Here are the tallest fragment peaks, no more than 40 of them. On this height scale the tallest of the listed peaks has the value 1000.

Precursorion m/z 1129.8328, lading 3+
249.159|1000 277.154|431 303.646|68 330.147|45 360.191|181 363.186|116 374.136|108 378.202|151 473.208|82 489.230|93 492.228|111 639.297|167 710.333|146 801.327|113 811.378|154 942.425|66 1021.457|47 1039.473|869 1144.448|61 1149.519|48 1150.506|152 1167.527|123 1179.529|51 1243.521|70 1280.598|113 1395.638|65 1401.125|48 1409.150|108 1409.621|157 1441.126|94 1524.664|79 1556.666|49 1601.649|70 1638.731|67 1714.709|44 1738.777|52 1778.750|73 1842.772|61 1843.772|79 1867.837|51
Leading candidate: YITEPEM(ox)VFEEHEVNEDIQPMTAFESEK
ID confidence: high, 99%
Elemental formula: C148H219N33O54S2
Monoisotopic mass: 3386.4847 Da
Mass error: -2.4 ppm
Matched intensity: 80%
Bond coverage: 16 of 27
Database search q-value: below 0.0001
Organism: Homo sapiens
Order not fixed by the main ion series: Y1-I2, P5-V14, E27-K28
Assigned peaks:
* 363.186 = y3
* 492.228 = y4
* 639.297 = y5
* 710.333 = y6
* 811.378 = y7
* 942.425 = y8
* 1039.473 = y9
* 1167.527 = y10
* 1280.598 = y11
* 1395.638 = y12
* 1524.664 = y13
* 1638.731 = y14
* 1441.126 = y24^2
* 277.154 = b2
* 378.202 = b3
* 1556.666 = b26^2
* 1021.457 = y9-18
* 1149.519 = y10-18
* 1150.506 = y10-17
* 360.191 = b3-18
* 489.230 = b4-18
* 249.159 = a2
* 330.147 = int PMT
* 374.136 = int PEM(ox)
* 473.208 = int PEM(ox)V

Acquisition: Species in the dataset: Caenorhabditis elegans and Homo sapiens. Peptides were produced with trypsin as the protease. Instrument: Q Exactive HF, HCD.